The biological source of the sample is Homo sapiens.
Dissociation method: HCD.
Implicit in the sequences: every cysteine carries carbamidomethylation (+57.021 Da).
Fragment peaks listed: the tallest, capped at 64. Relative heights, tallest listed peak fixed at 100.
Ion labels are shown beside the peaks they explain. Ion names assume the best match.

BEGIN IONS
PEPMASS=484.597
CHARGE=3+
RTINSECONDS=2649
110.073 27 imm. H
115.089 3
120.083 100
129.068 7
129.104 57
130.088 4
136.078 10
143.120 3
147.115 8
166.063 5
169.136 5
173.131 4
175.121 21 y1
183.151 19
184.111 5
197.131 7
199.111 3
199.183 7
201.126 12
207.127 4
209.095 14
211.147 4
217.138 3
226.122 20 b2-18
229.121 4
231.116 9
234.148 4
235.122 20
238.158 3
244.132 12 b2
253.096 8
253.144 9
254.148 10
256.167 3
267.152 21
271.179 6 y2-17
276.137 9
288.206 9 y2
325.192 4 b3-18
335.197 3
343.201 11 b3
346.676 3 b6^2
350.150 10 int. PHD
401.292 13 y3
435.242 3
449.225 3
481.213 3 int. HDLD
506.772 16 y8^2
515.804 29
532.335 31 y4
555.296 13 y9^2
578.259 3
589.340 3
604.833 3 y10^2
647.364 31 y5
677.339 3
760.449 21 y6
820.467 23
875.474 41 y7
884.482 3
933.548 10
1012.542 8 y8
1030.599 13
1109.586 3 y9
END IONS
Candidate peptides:
1. DKVPHDLDMLLR (confidence 99%)
Modifications: none; Molecular formula: C63H106N18O19S; Monoisotopic mass: 1450.7602 Da; Bond coverage: 10 of 11; Protein's organism: Homo sapiens; Precursor neutral mass: 1450.769 Da; Residues the ladder does not order: D1-K2